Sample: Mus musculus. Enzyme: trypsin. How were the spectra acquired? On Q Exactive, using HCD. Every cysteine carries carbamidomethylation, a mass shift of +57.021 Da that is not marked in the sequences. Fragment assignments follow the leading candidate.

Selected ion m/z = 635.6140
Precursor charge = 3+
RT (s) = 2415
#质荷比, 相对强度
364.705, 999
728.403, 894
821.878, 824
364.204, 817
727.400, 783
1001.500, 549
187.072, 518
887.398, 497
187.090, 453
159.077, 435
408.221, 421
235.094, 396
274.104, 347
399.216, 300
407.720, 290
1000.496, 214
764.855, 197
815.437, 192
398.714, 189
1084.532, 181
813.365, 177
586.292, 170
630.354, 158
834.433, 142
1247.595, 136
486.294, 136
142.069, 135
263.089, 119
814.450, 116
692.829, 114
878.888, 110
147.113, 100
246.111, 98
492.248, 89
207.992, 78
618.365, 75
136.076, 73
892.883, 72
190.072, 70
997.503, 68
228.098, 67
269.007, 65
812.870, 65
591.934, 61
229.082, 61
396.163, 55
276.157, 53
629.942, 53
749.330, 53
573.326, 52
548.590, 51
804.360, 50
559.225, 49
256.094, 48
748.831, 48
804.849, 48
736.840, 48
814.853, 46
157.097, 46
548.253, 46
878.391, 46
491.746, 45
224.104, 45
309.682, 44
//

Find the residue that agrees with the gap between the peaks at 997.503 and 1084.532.
Taking the difference yields 87.029, in agreement with serine (S), residue mass 87.032.

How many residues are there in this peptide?
Peptide length = 16 residues.

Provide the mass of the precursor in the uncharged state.
A neutral mass of 1903.820 Da follows from (m/z − 1.00728) × 3.

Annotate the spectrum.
{"y1": 147.11, "y2": 276.16, "y5": 618.37, "y5 2+": 309.68, "y7": 834.43, "y8": 997.50, "y9": 1084.53, "y10": 1247.60, "y11 2+": 692.83, "y13 2+": 764.86, "y14 2+": 821.88, "y14 3+": 548.25, "y15 2+": 887.40, "y15 3+": 591.93, "b2": 263.09, "y14-H2O 2+": 812.87, "y14-NH3 2+": 813.37, "y15-H2O 2+": 878.39, "y15-NH3 2+": 878.89, "a2": 235.09, "precursor-NH3 3+": 629.94, "internal NGSH": 396.16, "imm(Y)": 136.08, "y14 3+ isotope": 548.59}

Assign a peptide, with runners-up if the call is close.
1) MMNGSHYSYSESRVEK (prob. 0.99)